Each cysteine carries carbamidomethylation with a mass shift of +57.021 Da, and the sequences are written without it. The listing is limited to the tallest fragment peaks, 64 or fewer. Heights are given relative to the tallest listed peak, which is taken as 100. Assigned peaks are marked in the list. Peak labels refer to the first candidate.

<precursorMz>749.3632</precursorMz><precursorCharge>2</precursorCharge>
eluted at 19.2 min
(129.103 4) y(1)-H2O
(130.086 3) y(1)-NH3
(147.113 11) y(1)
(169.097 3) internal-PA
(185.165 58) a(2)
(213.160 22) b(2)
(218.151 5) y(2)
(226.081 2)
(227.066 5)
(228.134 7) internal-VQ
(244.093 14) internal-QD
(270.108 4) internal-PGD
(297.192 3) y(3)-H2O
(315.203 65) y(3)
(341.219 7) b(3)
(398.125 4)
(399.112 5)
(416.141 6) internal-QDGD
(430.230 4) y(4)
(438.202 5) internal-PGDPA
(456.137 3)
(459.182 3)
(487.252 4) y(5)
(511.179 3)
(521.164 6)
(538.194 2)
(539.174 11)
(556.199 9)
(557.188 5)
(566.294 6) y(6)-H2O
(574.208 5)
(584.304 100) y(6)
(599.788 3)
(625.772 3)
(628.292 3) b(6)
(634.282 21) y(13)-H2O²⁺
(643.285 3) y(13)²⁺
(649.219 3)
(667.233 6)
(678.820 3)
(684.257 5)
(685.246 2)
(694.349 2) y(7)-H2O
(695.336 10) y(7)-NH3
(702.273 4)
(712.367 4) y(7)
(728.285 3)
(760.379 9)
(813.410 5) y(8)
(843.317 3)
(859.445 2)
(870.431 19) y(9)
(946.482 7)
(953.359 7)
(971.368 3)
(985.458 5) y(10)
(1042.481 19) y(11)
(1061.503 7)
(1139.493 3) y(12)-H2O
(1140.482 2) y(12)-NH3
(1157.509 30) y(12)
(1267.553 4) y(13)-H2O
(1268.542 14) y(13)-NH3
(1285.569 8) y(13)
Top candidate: LVQDGDGTQPGDPAK
Confidence in the match: almost certain, 99%
PTMs: none; Molecular formula: C62H100N18O25; Precursor error: +0.8 ppm; Species: Frankia alni; Neutral mass: 1496.712 Da; Residues whose order the peaks leave open: L1-V2

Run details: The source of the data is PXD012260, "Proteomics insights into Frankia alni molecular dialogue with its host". The biological source of the sample is Frankia alni ACN14a. Conditions of this sample: strain: ACN14a. Enzyme: trypsin. Recorded on Q Exactive.